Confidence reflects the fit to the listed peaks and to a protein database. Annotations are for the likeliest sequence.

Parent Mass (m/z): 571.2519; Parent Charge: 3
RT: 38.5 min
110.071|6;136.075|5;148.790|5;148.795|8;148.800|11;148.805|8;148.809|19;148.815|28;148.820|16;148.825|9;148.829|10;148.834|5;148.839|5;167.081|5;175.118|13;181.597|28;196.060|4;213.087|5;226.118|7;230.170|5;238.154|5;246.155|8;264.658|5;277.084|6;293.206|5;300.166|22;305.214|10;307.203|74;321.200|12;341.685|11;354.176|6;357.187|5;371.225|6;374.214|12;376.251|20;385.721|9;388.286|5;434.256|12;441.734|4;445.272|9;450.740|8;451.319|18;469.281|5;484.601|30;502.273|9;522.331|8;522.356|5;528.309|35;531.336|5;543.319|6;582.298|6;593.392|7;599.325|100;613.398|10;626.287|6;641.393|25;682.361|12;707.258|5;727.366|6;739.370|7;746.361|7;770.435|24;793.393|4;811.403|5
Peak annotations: y1 +R (175.12), y2 +A (246.16), y3 +Q (374.21), y4 +Q (502.27), y5 +P (599.33), y5 2+ (300.17), y6 +M(+15.99) (746.36), b1 +(+304.21)-A (376.25), y3-NH3 (357.19), y5-NH3 (582.30), y6-CH4SO (682.36), y7-CH4SO (811.40), b2-H3PO4 (445.27), b3-H3PO4 (626.29), b4-H3PO4 (739.37), int. PQQ (354.18), intact tag (305.21)
Suggested sequence: (+304.21)-AS(+79.97)T(+79.97)IEM(+15.99)PQQAR - very high
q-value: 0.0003
Protein: Phospholamban (Pln, P61014)
Protein's organism: Mus musculus
Order not shown by the fragments: S2-E5

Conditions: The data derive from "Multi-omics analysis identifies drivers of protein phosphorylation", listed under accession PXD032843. Source species: Mus musculus. Sample conditions: strain: Collaborative Cross strains (mixed in multiplex); material: heart; treatment: fasted 6 hours; extract: Fe-NTA phosphopeptide enrichment; multiplexed samples: male and female mice of 58 Collaborative Cross strains plus pooled reference. The proteins underwent trypsin digestion. The fragmentation method was HCD.